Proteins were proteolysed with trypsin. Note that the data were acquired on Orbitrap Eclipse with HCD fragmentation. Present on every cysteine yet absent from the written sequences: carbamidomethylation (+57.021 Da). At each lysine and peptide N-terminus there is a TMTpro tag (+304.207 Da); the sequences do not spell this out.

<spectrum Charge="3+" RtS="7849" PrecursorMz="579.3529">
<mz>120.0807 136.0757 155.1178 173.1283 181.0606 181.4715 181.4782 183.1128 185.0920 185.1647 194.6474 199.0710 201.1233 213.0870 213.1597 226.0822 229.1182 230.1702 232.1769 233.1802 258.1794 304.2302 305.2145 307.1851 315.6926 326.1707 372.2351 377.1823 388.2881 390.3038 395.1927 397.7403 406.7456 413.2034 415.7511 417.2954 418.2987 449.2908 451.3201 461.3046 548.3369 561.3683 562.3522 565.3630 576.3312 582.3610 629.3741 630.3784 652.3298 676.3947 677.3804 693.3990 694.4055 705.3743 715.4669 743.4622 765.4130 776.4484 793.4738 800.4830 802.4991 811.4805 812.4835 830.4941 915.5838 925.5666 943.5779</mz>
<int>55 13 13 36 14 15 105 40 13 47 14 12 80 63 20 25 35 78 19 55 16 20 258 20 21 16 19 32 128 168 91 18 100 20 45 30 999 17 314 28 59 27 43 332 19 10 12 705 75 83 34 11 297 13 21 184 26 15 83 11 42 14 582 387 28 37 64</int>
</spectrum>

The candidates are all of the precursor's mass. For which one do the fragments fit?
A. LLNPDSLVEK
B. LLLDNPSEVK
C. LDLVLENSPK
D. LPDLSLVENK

Candidate D.

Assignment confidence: high
Fragment annotation: int(LS-CO) (173.1283), int(LS-H2O) (183.1128), int(PD-CO) (185.0920), int(LV-CO) (185.1647), int(LS) (201.1233), int(PD) (213.0870), int(LV) (213.1597), int(DL) (229.1182), tag ion (305.2145), int(PDL) (326.1707), a1 (390.3038), int(PDLS) (413.2034), b1 (418.2987), y1 (451.3201), y2-NH3 (548.3369), y2 (565.3630), b3 (630.3784), y3-H2O (676.3947), y3-NH3 (677.3804), y3 (694.4055), a4 (715.4669), b4 (743.4622), y4-NH3 (776.4484), y4 (793.4738), a5 (802.4991), b5-H2O (812.4835), b5 (830.4941), a6 (915.5838), b6-H2O (925.5666), b6 (943.5779)